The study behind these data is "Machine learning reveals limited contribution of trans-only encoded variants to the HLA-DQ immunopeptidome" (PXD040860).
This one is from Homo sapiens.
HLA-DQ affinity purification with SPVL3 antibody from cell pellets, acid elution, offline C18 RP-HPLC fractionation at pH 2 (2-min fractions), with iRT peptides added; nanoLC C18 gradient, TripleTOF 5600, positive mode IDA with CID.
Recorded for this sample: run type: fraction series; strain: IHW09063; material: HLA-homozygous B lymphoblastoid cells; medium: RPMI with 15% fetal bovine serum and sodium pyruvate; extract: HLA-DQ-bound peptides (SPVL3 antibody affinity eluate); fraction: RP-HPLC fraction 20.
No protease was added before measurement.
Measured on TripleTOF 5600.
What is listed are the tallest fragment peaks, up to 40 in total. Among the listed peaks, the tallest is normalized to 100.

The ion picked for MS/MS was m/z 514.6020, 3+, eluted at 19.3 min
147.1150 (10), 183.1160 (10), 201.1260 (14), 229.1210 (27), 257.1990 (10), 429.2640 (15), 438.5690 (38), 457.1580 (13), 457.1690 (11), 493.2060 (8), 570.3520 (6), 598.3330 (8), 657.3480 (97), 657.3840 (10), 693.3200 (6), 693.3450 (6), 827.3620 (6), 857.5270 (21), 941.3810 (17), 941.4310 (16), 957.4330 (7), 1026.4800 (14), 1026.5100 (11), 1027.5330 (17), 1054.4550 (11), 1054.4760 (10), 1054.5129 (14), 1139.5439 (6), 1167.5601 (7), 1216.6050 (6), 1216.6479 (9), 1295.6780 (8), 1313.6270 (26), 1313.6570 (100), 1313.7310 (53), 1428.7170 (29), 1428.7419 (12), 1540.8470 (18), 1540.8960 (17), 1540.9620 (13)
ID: IDPEDDVRDNILK
How sure: high
Elemental formula: C65H108N18O25; Precursor mass error: +7.0 ppm; Bonds covered: 5 of 12; Order not shown by the fragments: E4-D6, V7-L12
Fragment annotation: y1 147.1150 | y7 857.5270 | y7(2+) 429.2640 | y10 1216.6050 | y11 1313.6570 | y11(2+) 657.3480 | y11(3+) 438.5690 | y12 1428.7170 | b2 229.1210 | y11-18 1295.6780 | a2 201.1260 | int DPED 457.1580